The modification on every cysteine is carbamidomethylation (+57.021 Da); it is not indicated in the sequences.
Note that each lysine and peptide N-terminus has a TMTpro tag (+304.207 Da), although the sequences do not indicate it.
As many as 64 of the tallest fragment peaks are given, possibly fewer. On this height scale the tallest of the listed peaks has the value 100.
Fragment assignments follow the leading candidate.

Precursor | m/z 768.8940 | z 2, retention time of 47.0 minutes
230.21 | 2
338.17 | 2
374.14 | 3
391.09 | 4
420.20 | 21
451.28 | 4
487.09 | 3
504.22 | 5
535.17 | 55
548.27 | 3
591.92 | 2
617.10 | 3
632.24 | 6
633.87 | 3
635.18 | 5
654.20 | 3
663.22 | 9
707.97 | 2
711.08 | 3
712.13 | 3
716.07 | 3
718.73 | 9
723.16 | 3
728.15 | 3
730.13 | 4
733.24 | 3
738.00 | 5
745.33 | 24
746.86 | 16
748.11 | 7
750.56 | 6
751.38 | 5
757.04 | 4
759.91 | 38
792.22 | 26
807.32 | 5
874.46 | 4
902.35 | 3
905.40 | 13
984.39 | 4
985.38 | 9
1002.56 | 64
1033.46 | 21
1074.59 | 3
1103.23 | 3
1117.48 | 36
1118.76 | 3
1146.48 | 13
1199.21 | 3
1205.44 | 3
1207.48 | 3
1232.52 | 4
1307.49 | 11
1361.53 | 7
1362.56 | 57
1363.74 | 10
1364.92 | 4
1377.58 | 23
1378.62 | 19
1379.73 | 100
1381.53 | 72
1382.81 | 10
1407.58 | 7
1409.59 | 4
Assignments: 374.14 y3-NH3, 391.09 y3, 420.20 b1, 487.09 y4-NH3, 504.22 y4, 535.17 b2, 632.24 y5, 635.18 a3, 663.22 b3, 745.33 y6, 759.91 precursor-H2O²⁺, 792.22 b4, 874.46 y7, 905.40 b5, 984.39 y8-H2O, 985.38 y8-NH3, 1002.56 y8, 1033.46 b6, 1117.48 y9, 1146.48 b7, 1362.56 b9, 1363.74 b9 M+1
Ranked matches:
#1 DDQELQITDR [secure]
Modifications: only the fixed ones
Elemental formula: C57[13C]7H106N16[15N]2O25
Matched intensity: 53%
Observed mass: 1535.773 Da

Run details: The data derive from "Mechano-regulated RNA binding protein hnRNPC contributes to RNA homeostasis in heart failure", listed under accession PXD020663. Organism of origin: Homo sapiens. The proteins had been digested by trypsin. Instrument = Orbitrap Fusion Lumos; fragmentation = CID. MS2 resolution: low (0.5 m/z tolerance).